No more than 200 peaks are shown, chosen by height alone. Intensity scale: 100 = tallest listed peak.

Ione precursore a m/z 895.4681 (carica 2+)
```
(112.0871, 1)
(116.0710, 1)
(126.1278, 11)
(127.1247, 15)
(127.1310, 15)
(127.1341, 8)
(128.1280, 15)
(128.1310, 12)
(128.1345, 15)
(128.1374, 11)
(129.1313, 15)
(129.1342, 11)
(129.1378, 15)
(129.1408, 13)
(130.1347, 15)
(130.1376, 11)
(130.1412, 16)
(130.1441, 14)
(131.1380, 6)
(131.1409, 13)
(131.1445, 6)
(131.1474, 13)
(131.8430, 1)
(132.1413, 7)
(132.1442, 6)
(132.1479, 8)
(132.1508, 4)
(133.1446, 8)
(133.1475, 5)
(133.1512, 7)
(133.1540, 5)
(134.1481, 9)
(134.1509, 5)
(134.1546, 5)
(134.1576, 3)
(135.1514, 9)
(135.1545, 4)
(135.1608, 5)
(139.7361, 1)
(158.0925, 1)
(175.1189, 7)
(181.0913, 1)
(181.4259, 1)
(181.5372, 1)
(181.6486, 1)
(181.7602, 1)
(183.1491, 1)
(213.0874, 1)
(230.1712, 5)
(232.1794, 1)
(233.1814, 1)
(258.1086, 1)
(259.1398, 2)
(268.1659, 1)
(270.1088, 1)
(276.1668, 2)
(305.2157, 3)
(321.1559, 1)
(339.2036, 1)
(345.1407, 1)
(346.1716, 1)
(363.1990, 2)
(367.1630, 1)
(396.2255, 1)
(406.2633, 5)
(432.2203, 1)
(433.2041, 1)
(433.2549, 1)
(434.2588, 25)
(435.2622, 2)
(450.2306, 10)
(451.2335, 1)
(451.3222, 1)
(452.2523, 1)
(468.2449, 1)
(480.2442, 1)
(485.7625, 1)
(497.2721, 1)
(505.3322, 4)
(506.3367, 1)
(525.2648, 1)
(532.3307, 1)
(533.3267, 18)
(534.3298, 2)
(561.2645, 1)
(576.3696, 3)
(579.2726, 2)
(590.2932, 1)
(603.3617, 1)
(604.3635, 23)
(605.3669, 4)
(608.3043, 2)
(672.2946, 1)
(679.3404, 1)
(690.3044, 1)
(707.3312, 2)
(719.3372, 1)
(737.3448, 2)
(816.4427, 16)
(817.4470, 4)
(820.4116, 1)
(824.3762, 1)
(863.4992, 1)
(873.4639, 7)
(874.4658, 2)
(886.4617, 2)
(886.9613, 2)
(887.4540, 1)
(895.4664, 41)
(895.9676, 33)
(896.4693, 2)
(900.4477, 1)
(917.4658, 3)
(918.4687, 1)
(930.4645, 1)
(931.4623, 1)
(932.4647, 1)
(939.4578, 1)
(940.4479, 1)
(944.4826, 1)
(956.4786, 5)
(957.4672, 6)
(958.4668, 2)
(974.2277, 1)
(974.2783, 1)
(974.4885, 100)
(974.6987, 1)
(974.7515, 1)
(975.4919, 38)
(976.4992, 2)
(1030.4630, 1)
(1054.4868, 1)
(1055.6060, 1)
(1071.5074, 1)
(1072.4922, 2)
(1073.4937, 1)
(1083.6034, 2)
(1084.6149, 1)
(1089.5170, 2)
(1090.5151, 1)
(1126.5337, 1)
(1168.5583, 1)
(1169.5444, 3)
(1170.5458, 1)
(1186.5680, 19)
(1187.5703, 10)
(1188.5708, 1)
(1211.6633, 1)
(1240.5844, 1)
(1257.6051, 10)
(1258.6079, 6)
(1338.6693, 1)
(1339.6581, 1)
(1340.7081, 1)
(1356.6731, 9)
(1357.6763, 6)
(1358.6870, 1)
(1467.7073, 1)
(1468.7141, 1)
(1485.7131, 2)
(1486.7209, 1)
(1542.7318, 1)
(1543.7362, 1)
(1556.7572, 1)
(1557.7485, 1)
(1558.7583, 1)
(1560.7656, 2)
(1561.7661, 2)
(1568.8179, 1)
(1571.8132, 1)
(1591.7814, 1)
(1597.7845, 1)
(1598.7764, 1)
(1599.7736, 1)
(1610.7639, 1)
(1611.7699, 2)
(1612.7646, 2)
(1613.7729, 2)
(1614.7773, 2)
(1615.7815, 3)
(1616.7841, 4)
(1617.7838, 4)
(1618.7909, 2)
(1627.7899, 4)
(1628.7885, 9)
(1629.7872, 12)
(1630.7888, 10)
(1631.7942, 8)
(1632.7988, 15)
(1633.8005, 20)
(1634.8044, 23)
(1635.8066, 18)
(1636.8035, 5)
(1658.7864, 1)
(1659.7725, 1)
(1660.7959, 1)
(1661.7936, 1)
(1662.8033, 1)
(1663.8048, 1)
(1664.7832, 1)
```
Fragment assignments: 175.1189 is y(1); 276.1668 is y(2); 363.1990 is y(3); 450.2306 is y(4); 579.2726 is y(5); 707.3312 is y(6); 820.4116 is y(7); 917.4658 is y(8); 974.4885 is y(9); 1089.5170 is y(10); 1186.5680 is y(11); 1257.6051 is y(12); 1356.6731 is y(13); 434.2588 is b(1); 533.3267 is b(2); 604.3635 is b(3); 816.4427 is b(5); 873.4639 is b(6); 1083.6034 is b(8); 1211.6633 is b(9); 1340.7081 is b(10); 158.0925 is y(1)-NH3; 259.1398 is y(2)-NH3; 346.1716 is y(3)-NH3; 432.2203 is y(4)-H2O; 433.2041 is y(4)-NH3; 561.2645 is y(5)-H2O; 690.3044 is y(6)-NH3; 900.4477 is y(8)-NH3; 956.4786 is y(9)-H2O; 957.4672 is y(9)-NH3; 1071.5074 is y(10)-H2O; 1072.4922 is y(10)-NH3; 1168.5583 is y(11)-H2O; 1169.5444 is y(11)-NH3; 1240.5844 is y(12)-NH3; 1338.6693 is y(13)-H2O; 1339.6581 is y(13)-NH3; 406.2633 is a(1); 505.3322 is a(2); 576.3696 is a(3); 1055.6060 is a(8); 886.4617 is precursor-H2O 2+; 895.4664 is precursor 2+; 213.0874 is int PD; 258.1086 is int QE; 268.1659 is int VAP; 270.1088 is int PDG; 339.2036 is int PLQ; 345.1407 is int QES; 367.1630 is int PDGP; 396.2255 is int GPLQ; 468.2449 is int PLQE; 480.2442 is int PDGPL; 608.3043 is int PDGPLQ; 112.0871 is immonium R-NH3; 305.2157 is whole tag; 126.1278 is tag reporter; 127.1247 is tag reporter; 127.1310 is tag reporter; 127.1341 is tag reporter; 128.1280 is tag reporter; 128.1310 is tag reporter; 128.1345 is tag reporter; 128.1374 is tag reporter; 129.1313 is tag reporter; 129.1342 is tag reporter; 129.1378 is tag reporter; 129.1408 is tag reporter; 130.1347 is tag reporter; 130.1376 is tag reporter; 130.1412 is tag reporter; 130.1441 is tag reporter; 131.1380 is tag reporter; 131.1409 is tag reporter; 131.1445 is tag reporter; 131.1474 is tag reporter; 132.1413 is tag reporter; 132.1442 is tag reporter; 132.1479 is tag reporter; 132.1508 is tag reporter; 133.1446 is tag reporter; 133.1475 is tag reporter; 133.1512 is tag reporter; 133.1540 is tag reporter; 134.1481 is tag reporter; 134.1509 is tag reporter; 134.1546 is tag reporter; 134.1576 is tag reporter; 135.1514 is tag reporter; 135.1545 is tag reporter; 135.1608 is tag reporter; 435.2622 is b(1) iso1; 451.2335 is y(4) iso1; 506.3367 is a(2) iso1; 534.3298 is b(2) iso1; 605.3669 is b(3) iso1; 817.4470 is b(5) iso1; 874.4658 is b(6) iso1; 886.9613 is precursor-H2O 2+ iso1; 895.9676 is precursor 2+ iso1; 896.4693 is precursor 2+ iso2; 918.4687 is y(8) iso1; 958.4668 is y(9)-NH3 iso1; 975.4919 is y(9) iso1; 976.4992 is y(9) iso2; 1073.4937 is y(10)-NH3 iso1; 1084.6149 is b(8) iso1; 1090.5151 is y(10) iso1; 1170.5458 is y(11)-NH3 iso1; 1187.5703 is y(11) iso1; 1188.5708 is y(11) iso2; 1258.6079 is y(12) iso1; 1357.6763 is y(13) iso1; 1358.6870 is y(13) iso2
Top hit: [TMTpro]-EVAPDGPLQESSTR (0.99)
PTMs: a TMTpro tag on the N-terminus; Calculated monoisotopic mass: 1788.9178 Da; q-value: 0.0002; Taxon: Homo sapiens; Observed mass: 1788.922 Da; Residues whose order the peaks leave open: none

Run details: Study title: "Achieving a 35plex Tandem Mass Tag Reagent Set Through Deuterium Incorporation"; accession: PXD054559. Species of origin: Homo sapiens. Sample details: material: cells. Protease: trypsin. The fragmentation method was HCD.